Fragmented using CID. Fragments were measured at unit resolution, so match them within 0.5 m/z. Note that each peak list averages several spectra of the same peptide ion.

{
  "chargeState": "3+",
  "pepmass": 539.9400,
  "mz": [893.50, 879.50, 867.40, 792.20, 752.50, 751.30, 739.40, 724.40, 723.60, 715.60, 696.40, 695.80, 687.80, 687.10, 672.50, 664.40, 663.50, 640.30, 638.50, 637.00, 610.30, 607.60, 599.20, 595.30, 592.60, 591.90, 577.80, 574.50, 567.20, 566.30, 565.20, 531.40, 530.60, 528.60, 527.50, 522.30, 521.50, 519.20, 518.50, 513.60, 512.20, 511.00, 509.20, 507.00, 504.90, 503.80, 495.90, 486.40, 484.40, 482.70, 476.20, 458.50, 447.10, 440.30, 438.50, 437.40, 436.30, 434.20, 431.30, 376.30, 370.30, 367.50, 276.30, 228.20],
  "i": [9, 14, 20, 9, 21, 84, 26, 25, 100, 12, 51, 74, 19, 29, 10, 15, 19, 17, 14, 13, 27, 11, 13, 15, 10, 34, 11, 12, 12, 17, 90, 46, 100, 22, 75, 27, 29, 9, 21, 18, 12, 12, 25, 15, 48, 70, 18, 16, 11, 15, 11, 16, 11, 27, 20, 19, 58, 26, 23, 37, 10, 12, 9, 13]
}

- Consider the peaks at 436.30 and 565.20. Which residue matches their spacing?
  The observed gap, 128.90, agrees with the residue mass of glutamate (E), 129.04.

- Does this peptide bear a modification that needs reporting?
  Yes, namely carbamidomethylation on C11.

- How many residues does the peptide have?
  Its length is 13 residues.

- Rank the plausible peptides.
  KVPTLAEQWEC(cam)TR, probability 99%

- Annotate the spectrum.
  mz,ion
436.30,y3
565.20,y4
751.30,y5
376.30,y5²⁺
440.30,y6²⁺
695.80,y11²⁺
228.20,b2
610.30,b6
739.40,b7
370.30,b7²⁺
867.40,b8
434.20,b8²⁺
527.50,b9²⁺
591.90,b10²⁺
437.40,y3 isotope
566.30,y4 isotope

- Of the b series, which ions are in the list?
  b2, b6, b7, b8, b9 and b10.

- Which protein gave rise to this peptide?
  C-4 methylsterol oxidase erg25 (erg25, Q9UUH4), residues 85 to 97.

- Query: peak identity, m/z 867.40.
  Assignment for m/z 867.40: b8, i.e. the first 8 residues (KVPTLAEQ), charge 1+.

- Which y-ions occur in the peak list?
  y3, y4, y5, y6 and y11.